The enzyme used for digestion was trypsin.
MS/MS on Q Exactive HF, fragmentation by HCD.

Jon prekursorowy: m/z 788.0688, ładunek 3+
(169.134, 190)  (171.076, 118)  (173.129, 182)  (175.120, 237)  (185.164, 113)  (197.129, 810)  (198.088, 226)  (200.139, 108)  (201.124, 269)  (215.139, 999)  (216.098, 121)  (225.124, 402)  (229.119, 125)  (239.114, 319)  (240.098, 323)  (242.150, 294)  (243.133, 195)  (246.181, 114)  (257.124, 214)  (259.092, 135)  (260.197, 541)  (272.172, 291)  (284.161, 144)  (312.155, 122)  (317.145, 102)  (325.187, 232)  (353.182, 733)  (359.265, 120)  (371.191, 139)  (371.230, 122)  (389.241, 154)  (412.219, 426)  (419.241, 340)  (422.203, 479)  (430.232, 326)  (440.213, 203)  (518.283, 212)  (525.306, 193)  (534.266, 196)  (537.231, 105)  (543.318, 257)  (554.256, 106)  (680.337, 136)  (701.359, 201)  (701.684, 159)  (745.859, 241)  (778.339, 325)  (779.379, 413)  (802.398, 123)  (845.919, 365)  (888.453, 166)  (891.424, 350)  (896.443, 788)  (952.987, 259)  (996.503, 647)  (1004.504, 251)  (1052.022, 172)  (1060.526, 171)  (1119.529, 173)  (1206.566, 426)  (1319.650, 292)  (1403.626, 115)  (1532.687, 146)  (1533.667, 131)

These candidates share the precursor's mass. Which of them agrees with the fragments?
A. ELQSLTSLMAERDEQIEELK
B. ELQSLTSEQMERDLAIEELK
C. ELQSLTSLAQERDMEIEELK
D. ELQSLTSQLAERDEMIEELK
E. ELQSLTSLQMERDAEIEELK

Select A (ELQSLTSLMAERDEQIEELK). Matching b and y ions: 14 for A, 11 for B, 12 for C, 11 for D and 12 for E.

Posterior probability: 0.99
Annotated peaks: 215.139 = a2 | 896.443 = y15^2 | 353.182 = b3-18 | 996.503 = y17^2 | 260.197 = y2 | 225.124 = b2-18 | 845.919 = y14^2 | 430.232 = QSLT internal | 952.987 = y16^2 | 745.859 = y12^2 | 518.283 = y4 | 440.213 = b4-18 | 243.133 = b2 | 1052.022 = y18-17^2 | 1060.526 = y18^2 | 888.453 = y7 | 389.241 = y3 | 371.191 = b3 | 680.337 = b12^2 | 802.398 = b14^2 | 371.230 = y3-18
Looks chimeric with: QQISDLLEDDFPR (2+, m/z 788.39): 175.120 = y1 | 257.124 = b2 | 272.172 = y2 | 419.241 = y3 | 534.266 = y4 | 778.339 = y6 | 891.424 = y7 | 1004.504 = y8 | 1119.529 = y9 | 1206.566 = y10 | 1319.650 = y11